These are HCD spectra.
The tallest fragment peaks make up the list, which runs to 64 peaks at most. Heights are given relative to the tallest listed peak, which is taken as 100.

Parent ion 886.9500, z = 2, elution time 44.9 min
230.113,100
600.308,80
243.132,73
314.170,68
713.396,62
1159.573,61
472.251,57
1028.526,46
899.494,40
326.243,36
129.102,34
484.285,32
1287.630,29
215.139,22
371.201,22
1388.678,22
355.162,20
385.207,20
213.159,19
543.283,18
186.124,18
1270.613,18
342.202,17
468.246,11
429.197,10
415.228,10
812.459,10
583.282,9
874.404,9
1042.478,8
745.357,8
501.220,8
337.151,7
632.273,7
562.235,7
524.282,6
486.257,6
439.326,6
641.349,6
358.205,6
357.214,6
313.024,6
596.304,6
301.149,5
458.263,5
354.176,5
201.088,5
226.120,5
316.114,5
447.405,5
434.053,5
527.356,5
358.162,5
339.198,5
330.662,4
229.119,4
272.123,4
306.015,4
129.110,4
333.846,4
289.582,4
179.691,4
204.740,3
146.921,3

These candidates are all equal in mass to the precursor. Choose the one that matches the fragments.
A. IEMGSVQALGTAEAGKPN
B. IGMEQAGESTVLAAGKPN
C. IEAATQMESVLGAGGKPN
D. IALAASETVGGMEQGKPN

(C)
Matching the b and y ions to the spectrum gives 8 for A, 5 for B, 19 for C and 4 for D.

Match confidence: very strong
Fragment annotation: 186.124 internal-GK, 201.088 internal-EA, 213.159 internal-VL, 215.139 a(2), 230.113 y(2), 243.132 b(2), 272.123 internal-EAA, 301.149 internal-ATQ, 314.170 b(3), 357.214 a(4), 358.205 y(3), 385.207 b(4), 415.228 y(4), 458.263 a(5), 468.246 b(5)-H2O, 472.251 y(5), 486.257 b(5), 543.283 y(6), 583.282 y(7)-NH3, 596.304 b(6)-H2O, 600.308 y(7), 713.396 y(8), 745.357 b(7), 812.459 y(9), 874.404 b(8), 899.494 y(10), 1028.526 y(11), 1042.478 b(10)-H2O, 1159.573 y(12), 1270.613 y(13)-NH3, 1287.630 y(13), 1388.678 y(14)